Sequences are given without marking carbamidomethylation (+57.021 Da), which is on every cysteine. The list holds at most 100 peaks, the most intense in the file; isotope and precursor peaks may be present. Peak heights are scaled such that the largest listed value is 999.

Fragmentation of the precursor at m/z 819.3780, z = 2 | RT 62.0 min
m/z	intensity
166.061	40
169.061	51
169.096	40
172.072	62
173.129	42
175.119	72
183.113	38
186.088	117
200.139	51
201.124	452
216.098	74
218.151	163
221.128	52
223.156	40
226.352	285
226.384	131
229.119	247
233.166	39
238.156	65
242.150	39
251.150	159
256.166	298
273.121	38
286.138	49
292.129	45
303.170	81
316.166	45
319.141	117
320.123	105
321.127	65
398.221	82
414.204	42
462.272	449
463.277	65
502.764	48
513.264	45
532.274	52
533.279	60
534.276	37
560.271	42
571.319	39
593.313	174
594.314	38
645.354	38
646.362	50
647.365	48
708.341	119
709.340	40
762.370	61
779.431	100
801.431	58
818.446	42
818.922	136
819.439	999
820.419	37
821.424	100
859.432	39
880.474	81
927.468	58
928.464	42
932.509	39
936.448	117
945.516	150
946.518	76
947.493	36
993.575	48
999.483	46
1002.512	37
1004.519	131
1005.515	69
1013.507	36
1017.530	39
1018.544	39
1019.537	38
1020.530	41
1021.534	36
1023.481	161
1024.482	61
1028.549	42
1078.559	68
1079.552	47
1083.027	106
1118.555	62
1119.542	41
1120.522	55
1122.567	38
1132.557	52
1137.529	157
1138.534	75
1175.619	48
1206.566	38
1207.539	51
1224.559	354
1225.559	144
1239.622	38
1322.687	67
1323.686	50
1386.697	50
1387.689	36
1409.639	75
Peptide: DLGQSNSDLDMPFAK
Confidence: very high, 99%
Modifications: none | Formula: C69H108N18O26S | Calculated mass: 1636.7403 Da | Bond coverage: 11 of 14 | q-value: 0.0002 | Observed mass: 1636.741 Da
Peak labels:
a2+ 201.124
y4+ 462.272
y11+ 1224.559
b2+ 229.119
y5+ 593.313
y2+ 218.151
y9+ 1023.481
y10+ 1137.529
y11+ M+1 1225.559
y6+ 708.341
y8+ 936.448
y7+ 821.424
y13+ 1409.639
y10+ M+1 1138.534
y4+ M+1 463.277
y9+ M+1 1024.482
y2-H2O+ 200.139
y11-NH3+ 1207.539
b3+ 286.138
int(PFA) 316.166
y6+ M+1 709.340
y5+ M+1 594.314
int(GQS) 273.121

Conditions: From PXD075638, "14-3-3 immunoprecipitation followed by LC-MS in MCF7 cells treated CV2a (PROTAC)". Species: Homo sapiens. Experimental condition: strain: MCF7; material: cells; extract: pan-14-3-3 immunoprecipitation. Proteins were cut into peptides with trypsin. Fragmentation was carried out by HCD, with Orbitrap Exploris 480 as the instrument.